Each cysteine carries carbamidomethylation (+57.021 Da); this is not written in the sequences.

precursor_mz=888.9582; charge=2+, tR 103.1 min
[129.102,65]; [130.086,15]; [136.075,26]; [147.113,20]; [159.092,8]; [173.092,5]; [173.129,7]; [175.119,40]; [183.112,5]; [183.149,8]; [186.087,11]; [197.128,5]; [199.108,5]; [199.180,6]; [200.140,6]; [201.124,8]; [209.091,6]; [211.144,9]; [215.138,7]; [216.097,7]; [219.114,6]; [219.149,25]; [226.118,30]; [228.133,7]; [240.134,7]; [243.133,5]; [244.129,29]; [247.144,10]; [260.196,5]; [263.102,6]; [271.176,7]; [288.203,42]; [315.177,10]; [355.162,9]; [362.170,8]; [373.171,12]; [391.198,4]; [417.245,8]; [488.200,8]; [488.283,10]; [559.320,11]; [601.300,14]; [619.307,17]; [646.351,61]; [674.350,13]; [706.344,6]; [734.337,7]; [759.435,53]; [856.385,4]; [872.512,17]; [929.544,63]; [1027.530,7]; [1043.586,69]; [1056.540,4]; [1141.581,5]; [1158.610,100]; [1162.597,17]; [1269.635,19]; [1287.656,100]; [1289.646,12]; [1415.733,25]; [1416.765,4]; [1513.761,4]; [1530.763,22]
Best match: VFDKEDNGLISAAELR - secure
Monoisotopic mass: 1775.9054 Da
Precursor mass error: -2.0 ppm
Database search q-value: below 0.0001
Source protein: Essential myosin light chain (Q26572)
Protein positions: 91-106
Protein's organism: Schistosoma mansoni
Neutral mass: 1775.902 Da
Stretches of unproven order: V1-F2
Fragment ions: 175.119 is y1 +R; 288.203 is y2 +L; 417.245 is y3 +E; 488.283 is y4 +A; 559.320 is y5 +A; 646.351 is y6 +S; 759.435 is y7 +I; 872.512 is y8 +L; 929.544 is y9 +G; 1043.586 is y10 +N; 1158.610 is y11 +D; 1287.656 is y12 +E; 1415.733 is y13 +K; 1530.763 is y14 +D; 247.144 is b2 +VF; 362.170 is b3 +D; 619.307 is b5 +KE; 734.337 is b6 +D; 1289.646 is b12; 271.176 is y2-NH3; 1141.581 is y11-NH3; 1269.635 is y12-H2O; 1513.761 is y14-NH3; 601.300 is b5-H2O; 219.149 is a2; 706.344 is a6; 173.129 is internal-IS-CO; 183.112 is internal-IS-H2O; 201.124 is internal-IS; 215.138 is internal-EL-CO; 243.133 is internal-EL; 244.129 is internal-DK; 263.102 is internal-FD; 355.162 is internal-DKE-H2O; 373.171 is internal-DKE; 391.198 is internal-FDK; 488.200 is internal-DKED

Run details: Sampled organism(s): Schistosoma mansoni. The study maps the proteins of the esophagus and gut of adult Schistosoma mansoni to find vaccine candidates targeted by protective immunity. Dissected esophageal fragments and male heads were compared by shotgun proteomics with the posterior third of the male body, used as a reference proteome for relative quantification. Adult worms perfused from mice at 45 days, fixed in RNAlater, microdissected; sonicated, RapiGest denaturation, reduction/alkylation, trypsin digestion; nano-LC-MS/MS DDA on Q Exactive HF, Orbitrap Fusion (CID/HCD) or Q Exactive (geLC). The sample: material: male posterior third (back end); time: adult, 45 days after mouse infection; sex: male. The digestion used trypsin.